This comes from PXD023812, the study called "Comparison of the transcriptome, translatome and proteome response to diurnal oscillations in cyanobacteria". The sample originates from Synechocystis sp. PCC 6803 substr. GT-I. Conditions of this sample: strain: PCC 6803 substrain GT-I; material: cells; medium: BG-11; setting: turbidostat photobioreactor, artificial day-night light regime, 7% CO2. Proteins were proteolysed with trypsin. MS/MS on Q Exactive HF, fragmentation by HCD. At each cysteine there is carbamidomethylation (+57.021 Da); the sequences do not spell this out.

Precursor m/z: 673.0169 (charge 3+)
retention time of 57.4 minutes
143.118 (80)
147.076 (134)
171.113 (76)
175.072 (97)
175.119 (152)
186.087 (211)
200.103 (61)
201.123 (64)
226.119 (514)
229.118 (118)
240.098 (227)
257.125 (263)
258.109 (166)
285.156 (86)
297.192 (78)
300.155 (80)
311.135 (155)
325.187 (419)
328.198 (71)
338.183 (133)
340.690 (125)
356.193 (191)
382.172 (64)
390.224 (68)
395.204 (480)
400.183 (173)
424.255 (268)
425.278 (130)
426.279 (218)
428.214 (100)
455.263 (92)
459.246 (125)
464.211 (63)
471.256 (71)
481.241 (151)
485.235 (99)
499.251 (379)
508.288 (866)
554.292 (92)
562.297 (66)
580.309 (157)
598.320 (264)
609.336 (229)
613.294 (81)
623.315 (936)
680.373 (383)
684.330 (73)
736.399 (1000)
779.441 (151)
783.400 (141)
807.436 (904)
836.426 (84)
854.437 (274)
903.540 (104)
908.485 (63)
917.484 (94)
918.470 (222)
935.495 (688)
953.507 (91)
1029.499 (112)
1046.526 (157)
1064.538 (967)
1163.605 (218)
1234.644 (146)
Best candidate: SSPQVVGQAVEQALDLGYR (prob. 0.99)
Modifications: none; Mass error: +0.6 ppm; Cleavages seen: 15 of 18; Organism: Synechocystis sp.; Observed mass: 2016.029 Da
Marked peaks: 143.118 int AV-CO; 147.076 a2; 171.113 int AV; 175.072 b2; 175.119 y1; 186.087 int GQ; 200.103 int QA; 201.123 int VE-CO; 226.119 int PQ; 229.118 int VE; 240.098 int EQ-H2O; 257.125 int GQA; 258.109 int EQ; 285.156 int VGQ; 300.155 int AVE; 325.187 int PQV; 338.183 y2; 356.193 int VGQA; 382.172 b4-H2O; 395.204 y3; 400.183 b4; 424.255 int PQVV; 428.214 int QAVE; 459.246 y8-H2O++; 471.256 a5; 481.241 b5-H2O; 499.251 b5; 508.288 y4; 580.309 b6-H2O; 598.320 b6; 609.336 int PQVVGQ; 623.315 y5; 736.399 y6; 783.400 b8; 807.436 y7; 836.426 b9-H2O; 854.437 b9; 917.484 y8-H2O; 918.470 y8-NH3; 935.495 y8; 953.507 b10; 1046.526 y9-H2O; 1064.538 y9; 1163.605 y10; 1234.644 y11